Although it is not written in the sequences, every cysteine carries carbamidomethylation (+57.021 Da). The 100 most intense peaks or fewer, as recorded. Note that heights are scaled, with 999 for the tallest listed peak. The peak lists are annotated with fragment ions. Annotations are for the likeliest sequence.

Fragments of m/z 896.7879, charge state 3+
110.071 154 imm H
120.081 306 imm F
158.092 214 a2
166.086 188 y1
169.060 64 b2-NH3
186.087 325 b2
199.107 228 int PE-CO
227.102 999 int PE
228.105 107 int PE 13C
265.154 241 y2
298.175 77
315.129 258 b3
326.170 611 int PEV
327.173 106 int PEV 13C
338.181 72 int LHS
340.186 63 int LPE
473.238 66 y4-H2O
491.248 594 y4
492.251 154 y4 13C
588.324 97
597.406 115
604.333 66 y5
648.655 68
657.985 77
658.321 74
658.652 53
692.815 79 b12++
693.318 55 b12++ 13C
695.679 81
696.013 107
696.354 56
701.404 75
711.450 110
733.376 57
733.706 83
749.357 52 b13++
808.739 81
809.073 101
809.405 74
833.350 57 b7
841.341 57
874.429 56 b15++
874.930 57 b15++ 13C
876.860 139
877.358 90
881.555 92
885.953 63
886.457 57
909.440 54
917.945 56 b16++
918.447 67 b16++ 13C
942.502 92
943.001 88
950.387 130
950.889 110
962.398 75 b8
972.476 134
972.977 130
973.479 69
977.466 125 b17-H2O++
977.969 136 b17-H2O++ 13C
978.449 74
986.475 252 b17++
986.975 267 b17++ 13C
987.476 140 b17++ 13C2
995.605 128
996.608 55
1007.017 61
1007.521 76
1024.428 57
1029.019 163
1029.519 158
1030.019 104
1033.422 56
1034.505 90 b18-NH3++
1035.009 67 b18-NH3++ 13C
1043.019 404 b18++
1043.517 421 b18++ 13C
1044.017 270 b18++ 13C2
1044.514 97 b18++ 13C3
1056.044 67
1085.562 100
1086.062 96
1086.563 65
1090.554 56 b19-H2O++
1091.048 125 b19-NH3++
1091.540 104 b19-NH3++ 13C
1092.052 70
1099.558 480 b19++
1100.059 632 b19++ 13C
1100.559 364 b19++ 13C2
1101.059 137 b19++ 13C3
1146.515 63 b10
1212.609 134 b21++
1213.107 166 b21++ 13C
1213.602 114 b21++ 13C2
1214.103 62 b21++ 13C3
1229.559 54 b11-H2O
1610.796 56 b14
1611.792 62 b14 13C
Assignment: NAEFSFHEALTHLLHSHLLPEVF (0.99)
Formula: C126H182N32O34
Theoretical neutral mass: 2687.3496 Da
Backbone bonds with an ion: 15 of 22
Organism: Homo sapiens
Precursor neutral mass: 2687.342 Da
Residues whose order the peaks leave open: N1-A2, F4-H7, A9-L10, T11-H12, P20-E21

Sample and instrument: The sample was prepared from Homo sapiens. Fragmentation | HCD.